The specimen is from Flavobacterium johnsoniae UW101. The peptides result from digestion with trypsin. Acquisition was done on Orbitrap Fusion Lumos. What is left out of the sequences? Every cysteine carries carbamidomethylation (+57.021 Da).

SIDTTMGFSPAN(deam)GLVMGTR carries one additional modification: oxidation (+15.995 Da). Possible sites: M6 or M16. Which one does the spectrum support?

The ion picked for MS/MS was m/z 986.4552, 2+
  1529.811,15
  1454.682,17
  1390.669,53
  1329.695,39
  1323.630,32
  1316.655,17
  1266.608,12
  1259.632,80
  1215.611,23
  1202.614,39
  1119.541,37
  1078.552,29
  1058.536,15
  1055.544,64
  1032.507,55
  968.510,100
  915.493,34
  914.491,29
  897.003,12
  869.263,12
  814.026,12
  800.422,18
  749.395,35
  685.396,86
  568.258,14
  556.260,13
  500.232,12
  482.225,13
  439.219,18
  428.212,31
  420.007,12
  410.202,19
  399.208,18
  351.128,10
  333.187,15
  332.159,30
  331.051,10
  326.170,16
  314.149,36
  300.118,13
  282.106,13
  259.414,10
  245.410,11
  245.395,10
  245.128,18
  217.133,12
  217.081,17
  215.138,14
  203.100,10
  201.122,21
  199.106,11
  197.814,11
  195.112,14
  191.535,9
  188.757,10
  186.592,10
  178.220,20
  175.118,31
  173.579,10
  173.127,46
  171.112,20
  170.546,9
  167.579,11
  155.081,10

Compatible with y7 at 749.395, y10 at 1032.507 and y11 at 1119.541: M16. Not compatible: M6. Site = M16; peptide = SIDTTMGFSPAN(deam)GLVM(ox)GTR.

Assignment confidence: good, 95%
Annotation: 173.127 -> a2; 175.118 -> y1; 201.122 -> b2; 314.149 -> FSP-H2O internal; 332.159 -> FSP internal; 333.187 -> y3; 500.232 -> b5-H2O; 685.396 -> y7-CH4SO; 749.395 -> y7; 800.422 -> y8-CH4SO; 968.510 -> y10-CH4SO; 1032.507 -> y10; 1055.544 -> y11-CH4SO; 1119.541 -> y11; 1202.614 -> y12-CH4SO; 1259.632 -> y13-CH4SO; 1266.608 -> y12; 1323.630 -> y13; 1390.669 -> y14-CH4SO; 1454.682 -> y14